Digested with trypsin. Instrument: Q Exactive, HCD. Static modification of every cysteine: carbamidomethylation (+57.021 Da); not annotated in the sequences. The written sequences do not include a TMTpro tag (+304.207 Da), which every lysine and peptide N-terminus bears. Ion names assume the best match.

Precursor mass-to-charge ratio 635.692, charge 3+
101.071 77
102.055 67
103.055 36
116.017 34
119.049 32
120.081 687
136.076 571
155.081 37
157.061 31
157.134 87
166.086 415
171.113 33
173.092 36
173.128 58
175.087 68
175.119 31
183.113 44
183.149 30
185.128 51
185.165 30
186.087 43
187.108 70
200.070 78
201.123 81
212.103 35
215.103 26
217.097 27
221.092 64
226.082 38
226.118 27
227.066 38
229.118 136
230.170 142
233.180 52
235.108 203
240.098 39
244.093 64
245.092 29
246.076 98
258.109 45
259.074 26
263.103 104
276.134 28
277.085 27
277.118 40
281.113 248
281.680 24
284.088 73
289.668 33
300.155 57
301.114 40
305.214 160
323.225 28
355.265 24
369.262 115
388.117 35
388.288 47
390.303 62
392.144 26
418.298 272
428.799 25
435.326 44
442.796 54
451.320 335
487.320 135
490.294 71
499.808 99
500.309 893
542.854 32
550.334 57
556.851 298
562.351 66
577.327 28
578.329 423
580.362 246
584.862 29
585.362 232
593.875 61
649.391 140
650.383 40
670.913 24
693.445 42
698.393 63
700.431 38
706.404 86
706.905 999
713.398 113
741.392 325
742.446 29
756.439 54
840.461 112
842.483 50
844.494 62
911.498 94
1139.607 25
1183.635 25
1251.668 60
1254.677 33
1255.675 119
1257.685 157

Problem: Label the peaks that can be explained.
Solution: 166.086 is y1 +F | 281.113 is y2 +D | 369.262 is b1 2+ +K | 442.796 is b2 2+ +F | 500.309 is b3 2+ +D | 556.851 is b4 2+ +L | 585.362 is b5 2+ +G | 649.391 is b6 2+ +Q | 706.905 is b7 2+ +D | 756.439 is b8 2+ +V | 263.103 is y2-H2O | 698.393 is b7-NH3 2+ | 301.114 is int(GQD) | 101.071 is immonium Q | 120.081 is immonium F | 305.214 is cleaved tag

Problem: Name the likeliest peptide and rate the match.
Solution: KFDLGQDVIDF, 0.99

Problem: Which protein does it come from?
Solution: Rab GDP dissociation inhibitor alpha (GDI1, P31150), residues 174 to 184; number of other genes with the same peptide: 1.

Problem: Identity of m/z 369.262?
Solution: That's b1 2+ at m/z 369.262, in other words the first residue (K), charge 2+.

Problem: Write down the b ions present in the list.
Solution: b1, b2, b3, b4, b5, b6, b7 and b8.

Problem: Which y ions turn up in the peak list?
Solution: y1 and y2.